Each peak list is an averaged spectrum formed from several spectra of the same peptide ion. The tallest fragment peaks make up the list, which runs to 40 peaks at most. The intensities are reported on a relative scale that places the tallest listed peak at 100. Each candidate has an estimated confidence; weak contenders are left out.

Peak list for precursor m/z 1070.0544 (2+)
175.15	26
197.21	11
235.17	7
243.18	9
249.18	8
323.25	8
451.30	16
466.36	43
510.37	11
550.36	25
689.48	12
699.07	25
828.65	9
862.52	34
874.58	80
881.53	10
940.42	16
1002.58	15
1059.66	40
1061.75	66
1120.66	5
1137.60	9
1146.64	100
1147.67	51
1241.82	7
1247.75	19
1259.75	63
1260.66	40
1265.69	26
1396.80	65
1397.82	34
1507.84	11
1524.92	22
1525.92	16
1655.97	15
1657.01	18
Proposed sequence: EIQIMQHLSGQPNIVEFR [confident]
Mods: none
Formula: C94H151N27O28S
Explained intensity: 85%
Backbone bonds with an ion: 12 of 17
Protein match: Calcium-dependent protein kinase 2 (CPK2, P49101)
Protein positions: 113-130
Order taken from the database: E1-I2, Q3-I4, P12-I14, E16-F17
Peak assignments:
y1 175.15
b2 243.18
y3 451.30
b4-H2O 466.36
y4 550.36
y12 2+ 699.07
y14 2+ 828.65
b7-H2O 862.52
y7 874.58
y8 1002.58
y9 1059.66
b10-NH3 1120.66
b10 1137.60
y10 1146.64
y10 M+1 1147.67
y11-H2O 1241.82
b11-H2O 1247.75
y11 1259.75
y11 M+1 1260.66
b11 1265.69
y12 1396.80
y12 M+1 1397.82
y13-NH3 1507.84
y13 1524.92
y13 M+1 1525.92
y14 1655.97
y14 M+1 1657.01

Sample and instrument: The sample derives from Zea mays. Fragmentation type: HCD. MS2 resolution: low (0.5 m/z tolerance).